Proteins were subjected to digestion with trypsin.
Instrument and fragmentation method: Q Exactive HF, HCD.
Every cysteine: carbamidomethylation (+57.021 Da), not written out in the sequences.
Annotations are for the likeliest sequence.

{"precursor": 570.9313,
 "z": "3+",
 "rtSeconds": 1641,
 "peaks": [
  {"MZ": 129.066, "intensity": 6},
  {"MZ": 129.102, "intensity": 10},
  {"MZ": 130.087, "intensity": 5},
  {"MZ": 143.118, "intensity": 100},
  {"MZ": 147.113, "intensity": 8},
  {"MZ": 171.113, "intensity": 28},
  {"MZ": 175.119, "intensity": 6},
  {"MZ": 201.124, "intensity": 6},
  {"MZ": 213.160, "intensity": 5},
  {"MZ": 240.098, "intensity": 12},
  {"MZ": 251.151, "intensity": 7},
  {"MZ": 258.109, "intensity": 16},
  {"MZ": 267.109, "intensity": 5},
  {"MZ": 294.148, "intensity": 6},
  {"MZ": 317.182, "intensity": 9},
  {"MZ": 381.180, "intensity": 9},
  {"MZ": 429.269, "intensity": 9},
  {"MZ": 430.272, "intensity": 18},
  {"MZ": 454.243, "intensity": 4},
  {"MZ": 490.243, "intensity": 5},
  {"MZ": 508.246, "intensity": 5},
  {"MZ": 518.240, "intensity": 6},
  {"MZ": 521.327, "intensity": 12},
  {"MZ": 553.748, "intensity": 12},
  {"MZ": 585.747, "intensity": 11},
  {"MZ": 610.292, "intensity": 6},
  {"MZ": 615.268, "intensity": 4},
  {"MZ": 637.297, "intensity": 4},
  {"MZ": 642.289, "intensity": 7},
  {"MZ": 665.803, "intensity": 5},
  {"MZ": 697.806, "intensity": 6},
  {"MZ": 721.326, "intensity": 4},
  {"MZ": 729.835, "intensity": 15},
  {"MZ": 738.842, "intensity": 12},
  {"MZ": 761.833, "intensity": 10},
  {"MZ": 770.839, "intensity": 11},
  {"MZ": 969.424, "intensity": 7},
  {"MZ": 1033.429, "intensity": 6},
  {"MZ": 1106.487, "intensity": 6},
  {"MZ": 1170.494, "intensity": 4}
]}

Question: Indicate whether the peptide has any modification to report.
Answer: Yes, the peptide bears oxidation on M13.

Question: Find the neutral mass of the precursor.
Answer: (m/z − 1.00728) × 3 = 1709.772 Da.

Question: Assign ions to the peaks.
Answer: y1 +K 147.113 | y2 +M(ox) 294.148 | y3 +S 381.180 | y4 +H 518.240 | y8 1033.429 | y9 +H 1170.494 | y9^2+ 585.747 | y10^2+ +L 642.289 | y12^2+ +EQ 770.839 | b2 +AV 171.113 | b11^2+ 665.803 | y1-18 129.102 | y1-17 130.087 | y3-64 317.182 | y4-64 454.243 | y8-64 969.424 | y9-64 1106.487 | y9-64^2+ 553.748 | y10-64^2+ 610.292 | y11-17^2+ 697.806 | y12-64^2+ 738.842 | y12-18^2+ 761.833 | a2 143.118 | int(EQ-18) 240.098 | int(LH) 251.151 | int(EQ) 258.109 | int(HE) 267.109

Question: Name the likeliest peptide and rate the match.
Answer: AVEQLHEEQEHSM(ox)K
Confidence in the match: confident

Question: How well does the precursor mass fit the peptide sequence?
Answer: Theoretical m/z 570.9299; mass error +2.4 ppm.

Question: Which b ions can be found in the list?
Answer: b2 and b11.

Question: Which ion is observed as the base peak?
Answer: m/z 143.118 is labelled a2, which refers to the first 2 residues (AV), charge 1+, minus CO.